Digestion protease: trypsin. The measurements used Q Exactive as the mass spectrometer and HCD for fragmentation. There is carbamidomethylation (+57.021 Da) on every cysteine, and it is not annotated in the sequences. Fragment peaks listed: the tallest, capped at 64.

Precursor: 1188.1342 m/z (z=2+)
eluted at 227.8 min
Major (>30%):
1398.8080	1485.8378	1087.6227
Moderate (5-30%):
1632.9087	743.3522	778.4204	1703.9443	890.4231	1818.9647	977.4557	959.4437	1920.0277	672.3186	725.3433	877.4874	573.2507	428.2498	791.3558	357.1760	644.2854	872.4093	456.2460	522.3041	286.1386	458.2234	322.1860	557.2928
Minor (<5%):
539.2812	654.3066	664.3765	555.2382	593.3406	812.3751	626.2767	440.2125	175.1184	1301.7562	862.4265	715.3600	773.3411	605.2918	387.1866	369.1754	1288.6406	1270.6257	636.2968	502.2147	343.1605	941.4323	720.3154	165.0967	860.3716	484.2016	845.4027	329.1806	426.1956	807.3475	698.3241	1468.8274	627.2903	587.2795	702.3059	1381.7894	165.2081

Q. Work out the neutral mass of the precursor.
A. Using (m/z − 1.00728) × 2, the mass is 2374.254 Da.

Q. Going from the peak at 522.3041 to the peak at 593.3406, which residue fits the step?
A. Here the gap is 71.0365, a match for alanine (A) with its residue mass of 71.0371.

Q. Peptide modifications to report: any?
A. None to report.

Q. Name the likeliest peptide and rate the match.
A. VADGLTDAFSPLTPIVNAASIFR
Confidence: 99%

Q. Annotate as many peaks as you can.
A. 1398.8080 [y13], 1485.8378 [y14], 1087.6227 [y10], 1632.9087 [y15], 743.3522 [b8], 778.4204 [y7], 1703.9443 [y16], 890.4231 [b9], 1818.9647 [y17], 977.4557 [b10], 959.4437 [b10-H2O], 1920.0277 [y18], 672.3186 [b7], 725.3433 [b8-H2O], 877.4874 [y8], 428.2498 [a5], 357.1760 [int(ADGL)], 872.4093 [b9-H2O], 456.2460 [b5], 522.3041 [y4], 286.1386 [b3], 322.1860 [y2], 557.2928 [b6], 539.2812 [b6-H2O], 654.3066 [b7-H2O], 664.3765 [y6], 593.3406 [y5], 175.1184 [y1], 1301.7562 [y12], 862.4265 [a9], 715.3600 [a8], 387.1866 [int(DGLT)], 1288.6406 [b13], 1270.6257 [b13-H2O], 343.1605 [b4], 1381.7894 [y13-NH3]

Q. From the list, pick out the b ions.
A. b3, b4, b5, b6, b7, b8, b9, b10 and b13.

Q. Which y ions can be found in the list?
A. y1, y2, y4, y5, y6, y7, y8, y10, y12, y13, y14, y15, y16, y17 and y18.